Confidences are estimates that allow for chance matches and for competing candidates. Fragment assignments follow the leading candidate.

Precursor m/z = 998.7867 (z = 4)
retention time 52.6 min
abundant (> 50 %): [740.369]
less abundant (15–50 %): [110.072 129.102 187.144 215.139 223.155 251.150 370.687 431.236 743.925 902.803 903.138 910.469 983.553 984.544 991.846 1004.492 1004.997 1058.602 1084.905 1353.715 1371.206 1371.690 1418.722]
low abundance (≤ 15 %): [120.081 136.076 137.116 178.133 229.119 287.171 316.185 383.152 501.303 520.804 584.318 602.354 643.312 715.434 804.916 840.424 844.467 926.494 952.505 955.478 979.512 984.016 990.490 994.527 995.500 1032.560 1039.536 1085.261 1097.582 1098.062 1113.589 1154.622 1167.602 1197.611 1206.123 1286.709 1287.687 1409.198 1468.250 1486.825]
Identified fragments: 187.144 -> a2 | 215.139 -> b2 | 229.119 -> EV internal | 251.150 -> b5++ | 287.171 -> TGK internal | 316.185 -> b3 | 370.687 -> y6++ | 431.236 -> y3 | 501.303 -> b5 | 520.804 -> b10-H2O++ | 584.318 -> y10++ | 602.354 -> b6 | 643.312 -> y5 | 715.434 -> b7 | 740.369 -> y6 | 902.803 -> y24+++ | 903.138 -> y24+++ isotope | 910.469 -> y8 | 994.527 -> precursor-NH3++++ | 1032.560 -> y18++ | 1039.536 -> y9 | 1058.602 -> b10 | 1084.905 -> b30+++ | 1167.602 -> y10 | 1286.709 -> b12 | 1353.715 -> y24++ | 1409.198 -> y25-H2O++
Possible peptides:
1. TLTGKTITLEVEPSDTIENVKAKIQDKEGIPPDQQR [90%]
Calculated monoisotopic mass: 3991.1114 Da | Explained intensity: 49%

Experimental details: The specimen is from Homo sapiens. Experimental condition: strain: MCF-7; material: cell lysate; method: SILAC, Q Exactive; silac pair: MCF-7 vs MCF-7 control. Cleavage enzyme: trypsin. Ion dissociation was performed by HCD.